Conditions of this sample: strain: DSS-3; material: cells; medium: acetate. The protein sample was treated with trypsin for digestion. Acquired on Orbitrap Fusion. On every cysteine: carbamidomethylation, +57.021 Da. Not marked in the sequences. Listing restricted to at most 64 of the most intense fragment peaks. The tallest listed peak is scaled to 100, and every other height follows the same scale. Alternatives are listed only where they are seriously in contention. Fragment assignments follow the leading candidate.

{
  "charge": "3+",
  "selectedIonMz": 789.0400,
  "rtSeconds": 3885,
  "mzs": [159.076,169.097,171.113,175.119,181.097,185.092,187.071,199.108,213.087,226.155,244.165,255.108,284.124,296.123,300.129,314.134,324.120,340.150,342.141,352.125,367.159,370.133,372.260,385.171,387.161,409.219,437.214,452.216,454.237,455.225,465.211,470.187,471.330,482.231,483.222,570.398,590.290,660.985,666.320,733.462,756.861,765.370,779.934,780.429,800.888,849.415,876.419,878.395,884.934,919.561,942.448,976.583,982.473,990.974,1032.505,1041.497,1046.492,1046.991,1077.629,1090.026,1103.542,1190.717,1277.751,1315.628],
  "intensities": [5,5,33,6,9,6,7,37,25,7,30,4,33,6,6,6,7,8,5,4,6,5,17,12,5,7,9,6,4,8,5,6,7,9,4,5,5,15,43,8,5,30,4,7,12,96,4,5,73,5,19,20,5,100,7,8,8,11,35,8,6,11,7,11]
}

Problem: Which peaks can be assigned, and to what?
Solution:
159.076  a2
169.097  internal AP
171.113  internal PT-CO
175.119  y1
181.097  internal PT-H2O
185.092  internal DP-CO
187.071  b2
199.108  internal PT
213.087  internal DP
284.124  b3
296.123  internal DPT-H2O
314.134  internal DPT
367.159  b4-H2O
385.171  b4
409.219  y3
452.216  internal PDAPA
454.237  internal PERA
470.187  internal PDGAE
666.320  y6
756.861  y14-NH3++
765.370  y14++
800.888  y15++
849.415  y16++
876.419  y17-NH3++
878.395  y8
884.934  y17++
942.448  y18++
990.974  y19++
1041.497  y20++
1090.026  y21++

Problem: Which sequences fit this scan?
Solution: ADPTPDAPAPTPERAPDGAEFSR - firm
Probably co-isolated: AGGNSLTGSVYVVKPK (2+, m/z 788.94): y2 244.165, b4 300.129, y3 372.260, b5 387.161, y4 471.330, y5 570.398, y6 733.462, y8 919.561, y9 976.583, y10 1077.629, y11 1190.717, y12 1277.751